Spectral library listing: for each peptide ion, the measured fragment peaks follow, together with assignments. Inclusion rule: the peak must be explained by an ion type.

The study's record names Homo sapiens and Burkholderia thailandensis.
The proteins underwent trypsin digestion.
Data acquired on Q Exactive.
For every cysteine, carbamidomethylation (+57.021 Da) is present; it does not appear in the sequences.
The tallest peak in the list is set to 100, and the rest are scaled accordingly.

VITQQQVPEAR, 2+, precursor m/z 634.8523
'472.251': 100 <y4>; '185.165': 61 <a2>;
'827.437': 48 <y7>; '1056.544': 47 <y9>;
'699.379': 41 <y6>; '213.160': 32 <b2>;
'571.320': 29 <y5>; '246.156': 28 <y2>;
'230.114': 25 <internal TQ>; '955.497': 17 <y8>;
'257.125': 11 <internal QQ>; '810.416': 10 <y7-NH3>;
'175.119': 10 <y1>; '358.172': 9 <y3-NH3>;
'469.250': 9 <y8-H2O(2+)>; '101.071': 8 <imm(Q)>;
'314.205': 6 <b3>; '486.231': 6 <internal TQQQ>;
'682.354': 6 <y6-NH3>; '375.199': 5 <y3>;
'938.478': 5 <y8-NH3>; '455.222': 5 <y4-NH3>;
'626.347': 5 <prec-H2O(2+) M+1>; '405.218': 5 <y7-H2O(2+)>;
'520.261': 4 <y9-NH3(2+)>; '212.104': 4 <internal TQ-H2O>;
'698.381': 4 <b6>; '625.847': 4 <prec-H2O(2+)>;
'296.197': 3 <b3-H2O>; '424.257': 3 <b4-H2O>;
'570.323': 3 <b5>; '215.140': 3 <internal IT>;
'797.451': 3 <b7>; '442.267': 3 <b4>;
'779.441': 3 <b7-H2O>; '414.222': 3 <y7(2+)>;
'529.278': 3 <y9(2+) M+1>; '528.778': 3 <y9(2+)>;
'809.426': 3 <y7-H2O>; '227.103': 2 <internal PE>;
'356.194': 2 <internal QQV>; '325.188': 2 <internal QVP>;
'478.253': 2 <y8(2+)>; '202.119': 2 <internal TQ-CO>;
'228.135': 2 <internal QV>; '385.184': 2 <internal QQQ>
Confidence: confident

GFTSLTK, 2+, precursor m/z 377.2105
'177.102': 100 <a2>; '120.081': 94 <imm(F)>;
'549.325': 58 <y5>; '248.160': 27 <y2>;
'448.277': 18 <y4>; '129.102': 15 <y1-H2O>;
'205.097': 15 <b2>; '147.113': 14 <y1>;
'368.205': 11 <prec-H2O(2+)>; '361.244': 9 <y3>;
'130.086': 9 <y1-NH3>; '284.160': 6 <internal TSL-H2O>;
'230.150': 6 <y2-H2O>; '339.694': 6 <y6-H2O(2+)>;
'531.314': 5 <y5-H2O>; '403.220': 4 <internal TSLT>;
'302.171': 4 <internal TSL>; '189.087': 4 <internal TS>;
'215.139': 3 <internal LT>; '266.160': 3 <y5-H2O(2+)>;
'171.077': 2 <internal TS-H2O>; '201.123': 2 <internal SL>;
'161.092': 2 <internal TS-CO>; '306.146': 2 <b3>;
'173.128': 2 <internal SL-CO>; '589.297': 1 <b6-H2O>;
'249.124': 1 <internal FT>; '430.266': 1 <y4-H2O>;
'375.167': 1 <b4-H2O>; '187.144': 1 <internal LT-CO>;
'678.383': 1 <y6-H2O>; '221.129': 1 <internal FT-CO>;
'343.234': 1 <y3-H2O>
Confidence: confident